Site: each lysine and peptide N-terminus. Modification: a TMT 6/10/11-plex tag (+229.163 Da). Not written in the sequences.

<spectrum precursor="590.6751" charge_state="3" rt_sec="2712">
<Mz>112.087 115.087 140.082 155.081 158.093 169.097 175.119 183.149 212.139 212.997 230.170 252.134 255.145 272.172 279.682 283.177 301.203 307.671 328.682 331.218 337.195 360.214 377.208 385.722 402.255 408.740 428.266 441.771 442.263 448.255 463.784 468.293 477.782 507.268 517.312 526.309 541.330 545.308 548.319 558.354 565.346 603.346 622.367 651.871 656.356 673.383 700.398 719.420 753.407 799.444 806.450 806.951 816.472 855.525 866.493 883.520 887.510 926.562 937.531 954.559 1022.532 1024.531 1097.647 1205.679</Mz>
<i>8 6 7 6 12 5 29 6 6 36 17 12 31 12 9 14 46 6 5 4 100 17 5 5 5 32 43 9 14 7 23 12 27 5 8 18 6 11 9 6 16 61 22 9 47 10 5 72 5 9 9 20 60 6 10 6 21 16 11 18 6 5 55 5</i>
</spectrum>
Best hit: TARDPIAPPGPPVPR, 99%
Elemental formula: C77[13C]4H133N22[15N]O21
Theoretical neutral mass: 1769.0151 Da
Error: -6.6 ppm
Share of listed intensity explained: 79%
Bonds covered: 14 of 14
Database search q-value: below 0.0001
Taxon: Equus caballus
Measured neutral mass: 1769.003 Da
Annotation: 175.119 is y1, 272.172 is y2, 468.293 is y4, 565.346 is y5, 283.177 is y5^2, 622.367 is y6, 719.420 is y7, 360.214 is y7^2, 816.472 is y8, 408.740 is y8^2, 887.510 is y9, 1097.647 is y11, 331.218 is b1, 402.255 is b2, 558.354 is b3, 279.682 is b3^2, 673.383 is b4, 337.195 is b4^2, 385.722 is b5^2, 883.520 is b6, 442.263 is b6^2, 954.559 is b7, 477.782 is b7^2, 526.309 is b8^2, 1205.679 is b10, 603.346 is b10^2, 651.871 is b11^2, 700.398 is b12^2, 158.093 is y1-17, 255.145 is y2-17, 548.319 is y5-17, 799.444 is y8-17, 541.330 is b3-17, 656.356 is b4-17, 328.682 is b4-17^2, 753.407 is b5-17, 377.208 is b5-17^2, 866.493 is b6-17, 937.531 is b7-17, 855.525 is a6, 926.562 is a7, 155.081 is internal PG, 169.097 is internal AP, 252.134 is internal PPG, 448.255 is internal PGPPV, 545.308 is internal PPGPPV, 112.087 is imm(R-17), 230.170 is whole tag

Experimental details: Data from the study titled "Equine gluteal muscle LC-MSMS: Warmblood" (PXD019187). Biological source: Equus caballus. Snap-frozen gluteal muscle in RIPA buffer; FASP trypsin digest; C18 desalting; TMT10 labelling, pooled; OFFGEL fractionation into 12 fractions; EASY-nLC 1200 C18 nano-LC; Q Exactive HF-X, top 20 HCD. Sample conditions: strain: Warmblood; material: gluteus medius muscle; mixed groups: myofibrillar myopathy and control horses in one TMT10 set; extract: RIPA buffer protein extract, tryptic peptides. Proteolysis was carried out with trypsin.